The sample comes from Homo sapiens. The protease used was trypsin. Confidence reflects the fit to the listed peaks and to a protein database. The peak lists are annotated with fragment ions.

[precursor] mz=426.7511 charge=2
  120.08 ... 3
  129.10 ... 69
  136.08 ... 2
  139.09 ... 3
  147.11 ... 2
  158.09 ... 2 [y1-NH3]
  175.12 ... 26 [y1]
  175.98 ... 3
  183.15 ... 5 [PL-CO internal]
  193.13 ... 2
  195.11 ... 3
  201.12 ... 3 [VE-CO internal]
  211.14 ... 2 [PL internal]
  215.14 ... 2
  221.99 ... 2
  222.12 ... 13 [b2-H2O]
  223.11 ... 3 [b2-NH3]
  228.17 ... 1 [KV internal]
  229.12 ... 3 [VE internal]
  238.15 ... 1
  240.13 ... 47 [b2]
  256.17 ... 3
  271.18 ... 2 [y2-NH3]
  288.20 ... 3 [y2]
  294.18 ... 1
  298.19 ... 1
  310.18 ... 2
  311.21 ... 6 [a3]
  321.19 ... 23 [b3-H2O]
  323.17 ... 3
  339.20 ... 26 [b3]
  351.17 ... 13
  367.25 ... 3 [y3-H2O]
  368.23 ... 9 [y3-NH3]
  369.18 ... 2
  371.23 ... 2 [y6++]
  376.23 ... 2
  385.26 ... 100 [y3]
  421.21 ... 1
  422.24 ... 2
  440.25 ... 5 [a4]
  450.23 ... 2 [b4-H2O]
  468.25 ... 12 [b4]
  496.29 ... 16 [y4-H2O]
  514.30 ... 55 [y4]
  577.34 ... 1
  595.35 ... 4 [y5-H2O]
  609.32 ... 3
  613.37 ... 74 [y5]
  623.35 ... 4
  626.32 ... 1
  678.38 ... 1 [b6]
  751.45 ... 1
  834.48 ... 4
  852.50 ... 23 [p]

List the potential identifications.
[-17.0265]-QKVEPLR
Match probability: 99%

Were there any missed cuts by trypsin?
1 skipped, after K2.